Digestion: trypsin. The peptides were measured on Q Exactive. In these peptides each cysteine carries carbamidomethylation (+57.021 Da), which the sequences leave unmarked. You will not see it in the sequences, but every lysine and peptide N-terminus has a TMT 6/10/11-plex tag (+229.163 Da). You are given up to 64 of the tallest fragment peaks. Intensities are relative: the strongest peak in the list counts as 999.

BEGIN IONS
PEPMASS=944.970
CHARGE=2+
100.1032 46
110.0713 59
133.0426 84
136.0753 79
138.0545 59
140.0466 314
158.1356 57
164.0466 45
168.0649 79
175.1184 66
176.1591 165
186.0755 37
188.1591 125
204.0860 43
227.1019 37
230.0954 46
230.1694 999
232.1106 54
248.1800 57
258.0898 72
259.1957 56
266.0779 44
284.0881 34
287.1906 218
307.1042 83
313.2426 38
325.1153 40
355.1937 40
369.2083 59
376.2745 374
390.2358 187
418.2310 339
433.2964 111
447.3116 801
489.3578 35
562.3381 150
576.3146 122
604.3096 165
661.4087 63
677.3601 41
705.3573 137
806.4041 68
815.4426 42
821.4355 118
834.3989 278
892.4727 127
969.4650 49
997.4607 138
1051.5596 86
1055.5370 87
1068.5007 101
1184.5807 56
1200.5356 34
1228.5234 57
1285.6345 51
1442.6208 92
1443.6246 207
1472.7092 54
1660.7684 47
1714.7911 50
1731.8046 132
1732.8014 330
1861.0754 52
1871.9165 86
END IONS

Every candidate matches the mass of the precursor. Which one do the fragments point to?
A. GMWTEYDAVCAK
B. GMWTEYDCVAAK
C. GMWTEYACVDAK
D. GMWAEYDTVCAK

C, peptide GMWTEYACVDAK. How many b and y ions does each candidate match? 13 for A, 13 for B, 18 for C and 7 for D.

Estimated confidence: very strong, 99%
Interpreted peaks:
  230.1694 cleaved tag
  447.3116 y2
  376.2745 y1
  418.2310 b2
  834.3989 b5
  287.1906 b1
  390.2358 a2
  604.3096 b3
  562.3381 y3
  997.4607 b6
  705.3573 b4
  892.4727 y6
  576.3146 a3
  821.4355 y5
  1068.5007 b7
  1442.6208 b10
  1055.5370 y7
  133.0426 immonium C(cam)
  136.0753 immonium Y
  806.4041 a5
  661.4087 y4
  1228.5234 b8
  1184.5807 y8
  259.1957 a1
  1285.6345 y9
  969.4650 a6
  677.3601 a4
  1200.5356 a8